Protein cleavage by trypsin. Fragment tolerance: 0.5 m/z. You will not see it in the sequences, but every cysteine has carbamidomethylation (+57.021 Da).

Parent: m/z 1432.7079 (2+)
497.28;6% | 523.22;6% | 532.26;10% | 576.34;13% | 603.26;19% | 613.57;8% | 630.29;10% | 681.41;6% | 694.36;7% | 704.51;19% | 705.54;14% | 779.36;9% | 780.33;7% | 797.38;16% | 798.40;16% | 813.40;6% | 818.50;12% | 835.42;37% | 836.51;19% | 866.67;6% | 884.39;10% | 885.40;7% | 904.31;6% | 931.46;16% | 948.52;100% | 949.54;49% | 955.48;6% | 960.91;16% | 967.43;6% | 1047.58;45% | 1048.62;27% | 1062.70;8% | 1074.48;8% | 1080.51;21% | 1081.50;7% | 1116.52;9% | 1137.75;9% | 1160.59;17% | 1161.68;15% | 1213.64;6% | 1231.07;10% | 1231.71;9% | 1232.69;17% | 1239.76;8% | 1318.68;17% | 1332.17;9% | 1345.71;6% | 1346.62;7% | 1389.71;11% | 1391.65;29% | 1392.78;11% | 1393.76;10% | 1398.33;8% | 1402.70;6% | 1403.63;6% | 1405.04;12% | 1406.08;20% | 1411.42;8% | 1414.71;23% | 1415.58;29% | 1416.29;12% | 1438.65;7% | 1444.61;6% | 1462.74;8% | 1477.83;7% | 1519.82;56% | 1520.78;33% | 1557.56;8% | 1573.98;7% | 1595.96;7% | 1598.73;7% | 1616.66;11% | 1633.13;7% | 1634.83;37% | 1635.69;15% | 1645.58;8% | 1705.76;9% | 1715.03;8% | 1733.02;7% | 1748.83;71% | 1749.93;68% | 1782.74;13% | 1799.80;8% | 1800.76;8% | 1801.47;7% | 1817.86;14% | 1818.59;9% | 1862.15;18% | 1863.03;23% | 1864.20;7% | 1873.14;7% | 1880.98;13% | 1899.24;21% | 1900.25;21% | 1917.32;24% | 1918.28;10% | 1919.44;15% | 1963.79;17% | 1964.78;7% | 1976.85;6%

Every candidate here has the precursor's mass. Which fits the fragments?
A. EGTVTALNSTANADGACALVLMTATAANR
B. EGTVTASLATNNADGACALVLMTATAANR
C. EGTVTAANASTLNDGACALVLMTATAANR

It's C: EGTVTAANASTLNDGACALVLMTATAANR. Match counts for b and y ions: 19 for A, 21 for B and 23 for C.

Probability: 0.90
Identified fragments:
y5: 532.26
y6: 603.26
y7: 704.51
y8: 835.42
y9: 948.52
y10: 1047.58
y11: 1160.59
y12: 1231.71
y13: 1391.65
y14: 1462.74
y15: 1519.82
y16: 1634.83
y17: 1748.83
y18: 1862.15
y25++: 1239.76
b7: 630.29
b12: 1116.52
b14: 1345.71
b15: 1402.70
b19: 1817.86
y14-H2O: 1444.61
b9-H2O: 797.38
b9-NH3: 798.40
b10-H2O: 884.39
b19-H2O: 1799.80
y9-NH3 or y18++: 931.46
b17-NH3 or y16-H2O: 1616.66
y8 isotope: 836.51
y9 isotope: 949.54
y10 isotope: 1048.62
y11 isotope: 1161.68
b14 isotope: 1346.62
y13 isotope: 1392.78
b15 isotope: 1403.63
y15 isotope: 1520.78
y16 isotope: 1635.69
y17 isotope: 1749.93
b19-H2O isotope: 1800.76
y18 isotope: 1863.03